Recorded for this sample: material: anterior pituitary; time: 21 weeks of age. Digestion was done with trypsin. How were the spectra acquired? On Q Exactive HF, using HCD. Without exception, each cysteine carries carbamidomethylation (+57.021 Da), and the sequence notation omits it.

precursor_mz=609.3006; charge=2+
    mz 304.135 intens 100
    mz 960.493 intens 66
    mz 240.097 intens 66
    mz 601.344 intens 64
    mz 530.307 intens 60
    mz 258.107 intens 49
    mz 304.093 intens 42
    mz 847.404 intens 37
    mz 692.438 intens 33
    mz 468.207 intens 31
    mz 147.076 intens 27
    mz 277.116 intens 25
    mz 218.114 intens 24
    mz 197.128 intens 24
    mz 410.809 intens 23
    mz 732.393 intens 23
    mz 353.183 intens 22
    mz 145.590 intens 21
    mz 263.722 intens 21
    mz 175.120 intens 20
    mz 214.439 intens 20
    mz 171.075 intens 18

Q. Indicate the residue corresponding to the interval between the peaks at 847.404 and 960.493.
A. Observed difference: 113.089. Matching residue: leucine or isoleucine (L/I). Residue mass: 113.084.

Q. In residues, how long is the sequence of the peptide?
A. The peptide has 11 residues.

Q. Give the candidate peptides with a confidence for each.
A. EQLDMAGAQVR
Chance of being right: 99%

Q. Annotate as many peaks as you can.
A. y1 = 175.12, b2-H2O = 240.10, b2 = 258.11, b3-H2O = 353.18, b4-H2O = 468.21, y5 = 530.31, y6 = 601.34, y7 = 732.39, y8 = 847.40, y9 = 960.49

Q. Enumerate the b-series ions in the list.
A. b2.